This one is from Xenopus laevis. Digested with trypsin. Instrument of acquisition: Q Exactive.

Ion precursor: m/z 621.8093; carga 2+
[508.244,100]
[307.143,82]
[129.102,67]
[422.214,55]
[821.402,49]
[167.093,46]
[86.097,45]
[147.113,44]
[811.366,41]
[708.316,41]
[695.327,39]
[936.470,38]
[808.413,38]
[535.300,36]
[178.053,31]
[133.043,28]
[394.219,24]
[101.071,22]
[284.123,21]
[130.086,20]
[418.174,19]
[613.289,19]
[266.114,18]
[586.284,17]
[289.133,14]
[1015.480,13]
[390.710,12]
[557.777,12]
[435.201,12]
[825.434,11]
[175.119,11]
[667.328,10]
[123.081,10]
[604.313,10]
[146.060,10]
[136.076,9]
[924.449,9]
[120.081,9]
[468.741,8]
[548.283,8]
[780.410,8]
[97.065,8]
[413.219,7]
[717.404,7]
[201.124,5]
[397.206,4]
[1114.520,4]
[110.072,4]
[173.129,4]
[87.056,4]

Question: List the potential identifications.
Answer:
1. AGVH[Carbamidomethyl]LC[Carbamidomethyl]IQC[Carbamidomethyl]K: very likely, 90%

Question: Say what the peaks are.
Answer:
imm. L/I	86.097
a2	101.071
imm. H	110.072
y1-H2O	129.102
y1-NH3	130.086
imm. C(cam)	133.043
y1	147.113
y2-H2O	289.133
y2	307.143
a4	394.219
y3-NH3	418.174
b4	422.214
y3	435.201
b8²⁺	468.741
y7²⁺	508.244
b5	535.300
y4	548.283
y8²⁺	557.777
y9²⁺	586.284
precursor-NH3²⁺	613.289
b6	695.327
y5	708.316
b7	808.413
y6	821.402
b8	936.470
y7	1015.480

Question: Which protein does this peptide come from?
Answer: Vitellogenin-A2 (P18709), residues 997 to 1006 (not unique: other genes encoding it, 1).

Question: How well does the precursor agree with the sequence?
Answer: m/z (calc) = 621.8077; error = +2.5 ppm.

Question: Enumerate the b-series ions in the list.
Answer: b4, b5, b6, b7 and b8.

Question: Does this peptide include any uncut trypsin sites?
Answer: No site was missed.